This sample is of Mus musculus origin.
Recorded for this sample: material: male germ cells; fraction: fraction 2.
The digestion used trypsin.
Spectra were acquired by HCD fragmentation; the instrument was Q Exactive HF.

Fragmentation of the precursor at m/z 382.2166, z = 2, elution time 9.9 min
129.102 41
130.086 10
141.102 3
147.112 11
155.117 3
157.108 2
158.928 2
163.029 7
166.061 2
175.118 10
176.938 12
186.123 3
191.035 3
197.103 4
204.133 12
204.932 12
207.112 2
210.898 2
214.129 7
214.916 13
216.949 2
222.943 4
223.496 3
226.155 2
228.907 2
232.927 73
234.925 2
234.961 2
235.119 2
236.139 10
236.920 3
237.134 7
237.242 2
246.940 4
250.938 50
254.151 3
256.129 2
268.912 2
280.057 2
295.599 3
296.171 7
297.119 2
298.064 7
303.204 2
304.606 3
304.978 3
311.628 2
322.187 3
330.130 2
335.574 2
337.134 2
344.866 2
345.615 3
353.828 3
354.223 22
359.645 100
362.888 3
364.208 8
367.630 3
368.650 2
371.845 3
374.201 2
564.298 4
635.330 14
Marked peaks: 147.11 y1 +K, 204.13 y2 +G, 303.20 y3 +V, 564.30 y6 +SSS, 635.33 y7 +A, 374.20 b4, 129.10 y1-H2O, 130.09 y1-NH3, 186.12 y2-H2O
Top candidate: KASSSVGK [90%]
Modified residues: none | Chemical formula: C31H58N10O12 | Error: -6.4 ppm | Explained intensity: 18% | Cleavages seen: 6 of 7 | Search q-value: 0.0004 | Protein: Pre-mRNA 3'-end-processing factor FIP1 (Fip1l1, Q9D824) | Location: 263-270 | Species: Mus musculus | Neutral mass: 762.419 Da